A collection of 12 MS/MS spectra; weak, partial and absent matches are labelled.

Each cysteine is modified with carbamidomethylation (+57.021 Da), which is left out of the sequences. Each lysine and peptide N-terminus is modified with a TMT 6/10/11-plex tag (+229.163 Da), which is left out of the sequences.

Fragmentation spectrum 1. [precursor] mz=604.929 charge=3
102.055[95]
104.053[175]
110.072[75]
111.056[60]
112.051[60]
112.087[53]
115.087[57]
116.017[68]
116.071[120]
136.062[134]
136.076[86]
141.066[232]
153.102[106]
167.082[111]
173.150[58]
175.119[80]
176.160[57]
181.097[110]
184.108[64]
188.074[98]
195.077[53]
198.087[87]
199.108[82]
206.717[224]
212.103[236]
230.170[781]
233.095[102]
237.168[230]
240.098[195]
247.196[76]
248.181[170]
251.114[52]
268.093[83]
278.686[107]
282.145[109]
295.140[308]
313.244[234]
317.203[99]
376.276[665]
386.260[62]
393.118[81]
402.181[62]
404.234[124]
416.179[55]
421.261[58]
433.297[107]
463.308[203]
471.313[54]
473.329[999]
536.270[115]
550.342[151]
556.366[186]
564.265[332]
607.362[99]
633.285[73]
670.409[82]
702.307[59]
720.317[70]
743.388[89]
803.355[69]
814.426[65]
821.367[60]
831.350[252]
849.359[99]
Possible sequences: unassigned

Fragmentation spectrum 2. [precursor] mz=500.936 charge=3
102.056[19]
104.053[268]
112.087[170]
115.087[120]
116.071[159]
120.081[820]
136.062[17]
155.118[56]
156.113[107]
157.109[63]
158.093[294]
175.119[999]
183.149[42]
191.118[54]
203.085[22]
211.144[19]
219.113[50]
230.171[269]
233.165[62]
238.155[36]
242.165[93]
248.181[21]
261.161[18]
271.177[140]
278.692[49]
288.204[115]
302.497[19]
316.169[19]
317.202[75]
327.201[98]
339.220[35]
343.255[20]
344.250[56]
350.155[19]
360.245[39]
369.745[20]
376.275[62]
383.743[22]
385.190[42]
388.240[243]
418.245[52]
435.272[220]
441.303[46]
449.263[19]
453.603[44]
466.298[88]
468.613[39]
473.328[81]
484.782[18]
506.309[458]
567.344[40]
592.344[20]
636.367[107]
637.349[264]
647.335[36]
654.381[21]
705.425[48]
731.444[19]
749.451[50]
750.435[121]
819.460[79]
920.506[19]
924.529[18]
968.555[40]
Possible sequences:
1. PRTS(+79.97)LMAFLR, 0.95
Mods: phosphorylation on S4 | From protein: Breast carcinoma-amplified sequence 1 (BCAS1, O75363)
Annotation: 104.053 immonium M | 112.087 immonium R-NH3 | 120.081 immonium F | 157.109 y1-H2O | 158.093 y1-NH3 | 175.119 y1 | 191.118 int(AF-CO) | 203.085 int(MA) | 219.113 int(AF) | 230.171 intact tag | 233.165 int(FL-CO) | 242.165 b2²⁺ | 261.161 int(FL) | 271.177 y2-NH3 | 288.204 y2 | 316.169 int(LMA) | 327.201 b4-H3PO4²⁺ | 350.155 int(MAF) | 383.743 b5-H3PO4²⁺ | 418.245 y3-NH3 | 435.272 y3 | 449.263 b6-H3PO4²⁺ | 466.298 b2-NH3 | 484.782 b7-H3PO4²⁺ | 506.309 y4 | 567.344 b3-NH3 | 637.349 y5 | 750.435 y6 | 819.460 y7-H3PO4 | 920.506 y8-H3PO4 | 968.555 b7-H3PO4

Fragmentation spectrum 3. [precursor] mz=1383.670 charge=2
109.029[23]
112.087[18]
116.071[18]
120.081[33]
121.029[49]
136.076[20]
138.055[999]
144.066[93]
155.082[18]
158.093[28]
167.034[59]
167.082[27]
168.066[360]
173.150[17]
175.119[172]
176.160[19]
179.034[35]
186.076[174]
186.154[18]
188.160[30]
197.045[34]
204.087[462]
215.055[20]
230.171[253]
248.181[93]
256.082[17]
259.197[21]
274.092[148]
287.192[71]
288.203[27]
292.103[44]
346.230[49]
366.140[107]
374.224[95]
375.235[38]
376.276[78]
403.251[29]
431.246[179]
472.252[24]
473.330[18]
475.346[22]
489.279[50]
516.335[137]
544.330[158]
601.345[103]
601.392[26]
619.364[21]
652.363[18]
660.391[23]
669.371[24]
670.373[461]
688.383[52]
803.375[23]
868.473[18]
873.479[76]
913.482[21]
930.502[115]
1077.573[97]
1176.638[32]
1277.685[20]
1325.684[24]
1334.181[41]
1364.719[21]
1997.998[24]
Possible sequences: no peptide assigned

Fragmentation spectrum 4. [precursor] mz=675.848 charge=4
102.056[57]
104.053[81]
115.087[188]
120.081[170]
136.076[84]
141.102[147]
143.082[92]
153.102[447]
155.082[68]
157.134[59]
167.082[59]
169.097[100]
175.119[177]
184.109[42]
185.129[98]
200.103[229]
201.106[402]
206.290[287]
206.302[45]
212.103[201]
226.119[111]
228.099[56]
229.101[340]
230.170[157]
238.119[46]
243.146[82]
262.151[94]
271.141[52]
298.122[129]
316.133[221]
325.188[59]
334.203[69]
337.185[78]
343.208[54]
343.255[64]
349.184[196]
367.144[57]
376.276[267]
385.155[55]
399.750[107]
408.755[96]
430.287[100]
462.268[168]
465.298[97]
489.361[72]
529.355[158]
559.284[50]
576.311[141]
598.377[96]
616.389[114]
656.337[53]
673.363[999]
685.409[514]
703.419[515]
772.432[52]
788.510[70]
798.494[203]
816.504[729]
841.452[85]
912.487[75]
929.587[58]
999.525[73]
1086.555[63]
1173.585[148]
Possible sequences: no peptide assigned

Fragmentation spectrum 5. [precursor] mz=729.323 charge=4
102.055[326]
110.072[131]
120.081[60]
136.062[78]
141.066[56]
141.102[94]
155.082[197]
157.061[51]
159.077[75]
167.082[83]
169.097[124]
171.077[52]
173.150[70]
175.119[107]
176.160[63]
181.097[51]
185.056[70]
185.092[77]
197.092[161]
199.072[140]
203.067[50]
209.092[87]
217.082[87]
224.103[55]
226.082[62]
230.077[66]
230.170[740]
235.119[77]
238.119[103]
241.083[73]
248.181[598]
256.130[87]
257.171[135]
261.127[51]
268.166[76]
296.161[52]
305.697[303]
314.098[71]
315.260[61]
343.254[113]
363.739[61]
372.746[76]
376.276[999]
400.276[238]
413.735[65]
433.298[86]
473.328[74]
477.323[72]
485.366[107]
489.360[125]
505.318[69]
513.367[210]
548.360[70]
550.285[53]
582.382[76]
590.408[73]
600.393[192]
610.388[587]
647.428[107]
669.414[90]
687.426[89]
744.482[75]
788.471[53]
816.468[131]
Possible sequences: no peptide assigned

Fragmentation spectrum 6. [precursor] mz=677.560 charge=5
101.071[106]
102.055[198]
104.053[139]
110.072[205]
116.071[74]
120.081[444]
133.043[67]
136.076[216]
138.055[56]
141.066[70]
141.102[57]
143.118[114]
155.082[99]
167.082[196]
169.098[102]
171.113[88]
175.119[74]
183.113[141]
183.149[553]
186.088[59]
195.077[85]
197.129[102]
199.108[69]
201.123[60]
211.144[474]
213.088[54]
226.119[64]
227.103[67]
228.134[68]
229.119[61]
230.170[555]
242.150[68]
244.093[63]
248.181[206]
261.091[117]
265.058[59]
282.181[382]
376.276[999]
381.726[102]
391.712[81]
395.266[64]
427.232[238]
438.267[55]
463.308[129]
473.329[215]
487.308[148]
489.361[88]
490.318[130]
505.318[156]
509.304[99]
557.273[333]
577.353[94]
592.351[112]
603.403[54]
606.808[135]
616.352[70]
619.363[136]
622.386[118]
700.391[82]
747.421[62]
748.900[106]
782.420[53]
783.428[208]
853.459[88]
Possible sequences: unknown

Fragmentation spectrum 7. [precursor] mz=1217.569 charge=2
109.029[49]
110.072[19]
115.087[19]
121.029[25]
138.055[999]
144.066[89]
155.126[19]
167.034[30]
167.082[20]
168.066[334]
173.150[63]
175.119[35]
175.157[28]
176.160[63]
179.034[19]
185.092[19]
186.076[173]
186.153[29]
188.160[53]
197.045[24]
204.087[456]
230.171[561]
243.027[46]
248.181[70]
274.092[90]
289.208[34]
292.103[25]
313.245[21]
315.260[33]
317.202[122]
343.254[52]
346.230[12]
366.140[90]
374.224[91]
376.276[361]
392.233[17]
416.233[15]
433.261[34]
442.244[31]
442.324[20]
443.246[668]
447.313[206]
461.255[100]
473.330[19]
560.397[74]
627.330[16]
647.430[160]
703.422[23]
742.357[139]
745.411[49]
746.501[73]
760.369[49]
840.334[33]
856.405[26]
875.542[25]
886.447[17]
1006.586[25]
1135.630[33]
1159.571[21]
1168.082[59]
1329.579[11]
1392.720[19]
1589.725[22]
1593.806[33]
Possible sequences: not identified

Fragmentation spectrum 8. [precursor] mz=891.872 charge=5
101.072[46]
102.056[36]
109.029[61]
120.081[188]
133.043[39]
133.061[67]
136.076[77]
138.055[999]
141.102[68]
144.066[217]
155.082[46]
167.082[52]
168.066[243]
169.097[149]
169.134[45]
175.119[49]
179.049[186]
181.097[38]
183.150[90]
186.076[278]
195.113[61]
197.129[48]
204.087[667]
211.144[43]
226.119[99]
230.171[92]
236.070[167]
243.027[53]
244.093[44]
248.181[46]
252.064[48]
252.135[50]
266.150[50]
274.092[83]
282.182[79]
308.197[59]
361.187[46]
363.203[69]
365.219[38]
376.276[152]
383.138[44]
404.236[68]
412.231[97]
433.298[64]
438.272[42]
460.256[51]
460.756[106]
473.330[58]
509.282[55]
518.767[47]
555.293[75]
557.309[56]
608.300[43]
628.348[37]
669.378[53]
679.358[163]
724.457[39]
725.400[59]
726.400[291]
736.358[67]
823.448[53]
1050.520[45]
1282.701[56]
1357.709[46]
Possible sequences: not identified

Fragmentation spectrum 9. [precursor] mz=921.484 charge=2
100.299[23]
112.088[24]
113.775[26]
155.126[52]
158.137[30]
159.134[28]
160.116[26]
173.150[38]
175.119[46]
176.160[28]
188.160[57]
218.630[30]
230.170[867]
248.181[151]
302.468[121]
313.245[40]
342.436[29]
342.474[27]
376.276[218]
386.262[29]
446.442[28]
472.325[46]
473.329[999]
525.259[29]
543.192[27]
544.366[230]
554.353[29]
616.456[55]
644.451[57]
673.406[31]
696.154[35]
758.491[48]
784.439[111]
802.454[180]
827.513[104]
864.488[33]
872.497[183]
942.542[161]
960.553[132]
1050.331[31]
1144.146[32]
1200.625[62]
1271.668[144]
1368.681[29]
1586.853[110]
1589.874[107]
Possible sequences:
1. GKNS(+79.97)DEEAPK, 0.99
Mods: phosphorylation on S4 | From protein: Inhibitor of growth protein 4 (ING4, Q9UNL4)
Annotation: 230.170 intact tag | 376.276 y1 | 473.329 y2 | 544.366 y3 | 616.456 a2 | 644.451 b2 | 673.406 y4 | 758.491 b3 | 784.439 y5-H2O | 802.454 y5 | 827.513 b4-H3PO4 | 872.497 p-H3PO4²⁺ | 942.542 b5-H3PO4 | 1200.625 b7-H3PO4 | 1271.668 b8-H3PO4

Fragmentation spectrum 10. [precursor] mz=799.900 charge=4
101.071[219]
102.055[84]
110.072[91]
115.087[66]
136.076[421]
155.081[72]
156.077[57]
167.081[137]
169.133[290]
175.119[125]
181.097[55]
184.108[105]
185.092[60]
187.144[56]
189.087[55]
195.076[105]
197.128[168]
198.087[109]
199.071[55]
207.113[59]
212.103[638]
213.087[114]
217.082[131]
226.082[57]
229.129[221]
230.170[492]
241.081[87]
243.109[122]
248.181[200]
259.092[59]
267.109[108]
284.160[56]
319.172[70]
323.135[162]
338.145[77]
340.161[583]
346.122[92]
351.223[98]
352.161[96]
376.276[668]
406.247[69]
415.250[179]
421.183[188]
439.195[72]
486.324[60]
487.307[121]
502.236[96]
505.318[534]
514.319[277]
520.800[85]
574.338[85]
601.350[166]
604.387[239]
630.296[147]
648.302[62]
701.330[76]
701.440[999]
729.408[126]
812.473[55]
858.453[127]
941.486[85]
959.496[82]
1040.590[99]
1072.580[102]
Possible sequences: not identified

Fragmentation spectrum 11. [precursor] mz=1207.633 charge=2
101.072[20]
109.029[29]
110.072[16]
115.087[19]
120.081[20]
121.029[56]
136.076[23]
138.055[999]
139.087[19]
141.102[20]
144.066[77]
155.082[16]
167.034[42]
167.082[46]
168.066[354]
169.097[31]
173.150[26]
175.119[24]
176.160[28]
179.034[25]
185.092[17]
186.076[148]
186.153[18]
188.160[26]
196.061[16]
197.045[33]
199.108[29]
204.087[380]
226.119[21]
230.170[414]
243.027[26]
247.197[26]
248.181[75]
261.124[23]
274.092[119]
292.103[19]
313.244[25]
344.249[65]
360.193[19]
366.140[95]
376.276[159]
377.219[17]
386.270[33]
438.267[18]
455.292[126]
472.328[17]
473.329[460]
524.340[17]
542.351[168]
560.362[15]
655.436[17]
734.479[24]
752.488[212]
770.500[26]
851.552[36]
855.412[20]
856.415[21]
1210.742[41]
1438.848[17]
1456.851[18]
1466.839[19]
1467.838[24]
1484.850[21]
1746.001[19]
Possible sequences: unassigned

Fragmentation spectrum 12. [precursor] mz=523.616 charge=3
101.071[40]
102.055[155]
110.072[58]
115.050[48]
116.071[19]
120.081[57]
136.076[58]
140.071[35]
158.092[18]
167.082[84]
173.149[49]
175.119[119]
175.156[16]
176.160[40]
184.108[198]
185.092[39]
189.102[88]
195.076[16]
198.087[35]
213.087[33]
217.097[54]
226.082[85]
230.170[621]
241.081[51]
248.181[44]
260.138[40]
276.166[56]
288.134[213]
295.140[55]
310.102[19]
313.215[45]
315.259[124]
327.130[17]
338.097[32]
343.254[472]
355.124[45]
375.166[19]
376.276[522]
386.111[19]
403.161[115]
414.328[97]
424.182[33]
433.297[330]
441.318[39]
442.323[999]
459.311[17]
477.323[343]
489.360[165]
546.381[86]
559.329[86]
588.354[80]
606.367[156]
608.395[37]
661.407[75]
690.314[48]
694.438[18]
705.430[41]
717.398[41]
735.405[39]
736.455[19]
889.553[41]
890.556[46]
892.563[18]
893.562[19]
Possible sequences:
1. LVPS(+79.97)QEETK, 0.99
Mods: phosphorylation on S4 | From protein: Nuclear autoantigenic sperm protein (NASP, P49321)
Annotation: 101.071 immonium Q | 102.055 immonium E | 230.170 intact tag | 315.259 a1 | 343.254 b1 | 376.276 y1 | 414.328 a2 | 442.323 b2 | 459.311 y2-H2O | 477.323 y2 | 588.354 y3-H2O | 606.367 y3 | 608.395 b4-H3PO4 | 717.398 y4-H2O | 735.405 y4 | 736.455 b5-H3PO4

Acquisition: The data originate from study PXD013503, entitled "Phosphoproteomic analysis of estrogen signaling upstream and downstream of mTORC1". Sample from Homo sapiens. The instrument used was Q Exactive.